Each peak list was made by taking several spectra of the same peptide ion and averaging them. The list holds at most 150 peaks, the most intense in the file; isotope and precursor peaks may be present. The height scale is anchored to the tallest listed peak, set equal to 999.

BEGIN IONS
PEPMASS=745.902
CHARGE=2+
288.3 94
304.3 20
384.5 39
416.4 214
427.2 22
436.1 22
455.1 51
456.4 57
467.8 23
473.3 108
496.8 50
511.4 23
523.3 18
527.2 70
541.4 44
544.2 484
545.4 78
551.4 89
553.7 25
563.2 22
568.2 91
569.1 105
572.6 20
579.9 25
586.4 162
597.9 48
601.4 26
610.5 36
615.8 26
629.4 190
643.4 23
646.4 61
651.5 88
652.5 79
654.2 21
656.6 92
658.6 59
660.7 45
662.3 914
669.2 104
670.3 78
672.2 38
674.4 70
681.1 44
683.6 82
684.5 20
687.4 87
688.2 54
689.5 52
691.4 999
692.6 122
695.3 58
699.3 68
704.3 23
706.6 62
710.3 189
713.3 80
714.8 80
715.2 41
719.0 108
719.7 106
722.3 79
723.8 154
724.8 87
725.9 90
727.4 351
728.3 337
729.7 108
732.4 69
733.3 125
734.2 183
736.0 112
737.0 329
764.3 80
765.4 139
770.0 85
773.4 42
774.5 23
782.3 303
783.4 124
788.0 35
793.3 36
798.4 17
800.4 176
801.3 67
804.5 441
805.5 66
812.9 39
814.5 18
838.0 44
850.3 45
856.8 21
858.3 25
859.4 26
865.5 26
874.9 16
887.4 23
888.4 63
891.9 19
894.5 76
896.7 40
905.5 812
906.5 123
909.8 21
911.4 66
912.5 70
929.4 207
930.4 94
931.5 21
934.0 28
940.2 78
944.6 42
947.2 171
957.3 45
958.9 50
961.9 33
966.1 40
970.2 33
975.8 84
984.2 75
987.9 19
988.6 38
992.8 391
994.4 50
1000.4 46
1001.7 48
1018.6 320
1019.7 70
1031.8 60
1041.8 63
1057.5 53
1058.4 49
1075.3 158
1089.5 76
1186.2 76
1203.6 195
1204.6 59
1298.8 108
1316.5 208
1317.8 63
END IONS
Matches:
- ASENALTLFQQLR	confident, 99%
Chemical formula: C65H107N19O21
Bonds covered: 8 of 12
From protein: Phosphatidylinositol 4-kinase stt4 (stt4, Q9USR3)
Protein positions: 66-78
Residues whose order the peaks leave open: S2-A5, Q11-L12
Peak annotations: 691.4 y5, 905.5 y7, 544.2 y4, 804.5 y6, 737.0 prec-H2O++, 1018.6 y8, 782.3 b8-H2O, 416.4 y3, 1316.5 b12, 929.4 b9-H2O, 1203.6 b11 or y10, 710.3 y12++, 800.4 b8, 586.4 b6, 906.5 y7 13C, 692.6 y5 13C, 473.3 b5, 1298.8 b12-H2O, 569.1 b6-NH3, 669.2 b7-H2O, 288.3 y2 or b3, 568.2 b6-H2O, 687.4 b7, 1019.7 y8 13C, 801.3 b8 13C, 805.5 y6 13C, 1057.5 b10-H2O, 455.1 b5-H2O

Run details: The sample material stems from Schizosaccharomyces pombe. How were the ions fragmented? By CID. Fragment tolerance: 0.5 m/z.